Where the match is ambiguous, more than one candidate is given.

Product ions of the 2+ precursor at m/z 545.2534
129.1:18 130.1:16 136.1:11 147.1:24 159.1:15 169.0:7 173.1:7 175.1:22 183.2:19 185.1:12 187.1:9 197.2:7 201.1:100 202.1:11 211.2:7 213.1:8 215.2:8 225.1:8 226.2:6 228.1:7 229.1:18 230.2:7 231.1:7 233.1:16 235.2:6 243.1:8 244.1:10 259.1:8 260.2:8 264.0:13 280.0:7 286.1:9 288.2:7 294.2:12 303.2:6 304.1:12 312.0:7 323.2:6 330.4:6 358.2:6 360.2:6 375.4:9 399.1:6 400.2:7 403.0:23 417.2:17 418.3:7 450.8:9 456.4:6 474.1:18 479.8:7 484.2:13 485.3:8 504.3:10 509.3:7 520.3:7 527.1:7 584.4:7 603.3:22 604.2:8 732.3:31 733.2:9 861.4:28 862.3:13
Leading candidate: DLEEWNQR - probable
Elemental formula: C46H68N14O17 | Calculated monoisotopic mass: 1088.4887 Da | Bond coverage: 6 of 7 | Measured neutral mass: 1088.492 Da | Residues the ladder does not order: D1-L2
Peak annotations: 159.1 imm. W; 175.1 y1+; 201.1 a2+; 211.2 b2-H2O+; 229.1 b2+; 286.1 y2-NH3+; 303.2 y2+; 358.2 b3+; 399.1 y3-H2O+; 400.2 y3-NH3+; 417.2 y3+; 603.3 y4+; 604.2 y4+ isotope; 732.3 y5+; 733.2 y5+ isotope; 861.4 y6+; 862.3 y6+ isotope

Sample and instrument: The origin of the sample is Mus musculus. Recorded on Orbitrap Fusion Lumos. Expect fragment mass errors of up to 0.5 m/z.